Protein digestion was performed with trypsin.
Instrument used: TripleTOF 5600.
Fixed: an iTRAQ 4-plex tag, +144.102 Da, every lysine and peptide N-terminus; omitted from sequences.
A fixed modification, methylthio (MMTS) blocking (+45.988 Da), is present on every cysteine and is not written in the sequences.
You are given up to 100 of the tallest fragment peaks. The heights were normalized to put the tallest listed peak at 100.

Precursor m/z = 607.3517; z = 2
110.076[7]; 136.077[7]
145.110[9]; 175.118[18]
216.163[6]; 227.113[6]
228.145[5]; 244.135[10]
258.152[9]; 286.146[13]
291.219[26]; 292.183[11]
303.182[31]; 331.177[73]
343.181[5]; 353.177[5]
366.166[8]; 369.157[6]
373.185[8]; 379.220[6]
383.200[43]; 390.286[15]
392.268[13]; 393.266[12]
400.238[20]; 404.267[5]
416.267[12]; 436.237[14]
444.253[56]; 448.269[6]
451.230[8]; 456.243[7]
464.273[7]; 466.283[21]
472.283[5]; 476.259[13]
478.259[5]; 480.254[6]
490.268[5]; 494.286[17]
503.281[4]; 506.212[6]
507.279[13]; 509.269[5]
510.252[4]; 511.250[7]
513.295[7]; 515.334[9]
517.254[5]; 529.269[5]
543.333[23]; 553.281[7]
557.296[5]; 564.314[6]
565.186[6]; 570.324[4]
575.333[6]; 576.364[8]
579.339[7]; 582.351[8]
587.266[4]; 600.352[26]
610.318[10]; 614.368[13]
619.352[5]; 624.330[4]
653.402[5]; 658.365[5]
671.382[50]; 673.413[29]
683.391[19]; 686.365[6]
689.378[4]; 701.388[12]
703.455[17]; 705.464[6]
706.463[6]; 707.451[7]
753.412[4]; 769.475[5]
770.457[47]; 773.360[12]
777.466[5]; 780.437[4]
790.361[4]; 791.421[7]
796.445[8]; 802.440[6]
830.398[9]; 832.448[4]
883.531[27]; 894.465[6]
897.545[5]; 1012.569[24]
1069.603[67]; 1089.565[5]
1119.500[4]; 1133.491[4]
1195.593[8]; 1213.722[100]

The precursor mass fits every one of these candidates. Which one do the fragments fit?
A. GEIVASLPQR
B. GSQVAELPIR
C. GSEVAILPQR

A - GEIVASLPQR. Matching b and y ions: 12 for A, 2 for B and 4 for C.

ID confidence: 99%
Identified fragments: 145.110: cleaved tag | 175.118: y1 | 286.146: y2-NH3 | 303.182: y2 | 331.177: b2 | 383.200: y3-NH3 | 416.267: a3 | 444.253: b3 | 515.334: a4 | 543.333: b4 | 600.352: y5 | 614.368: b5 | 671.382: y6 | 683.391: b6-H2O | 701.388: b6 | 753.412: y7-NH3 | 770.457: y7 | 883.531: y8 | 1012.569: y9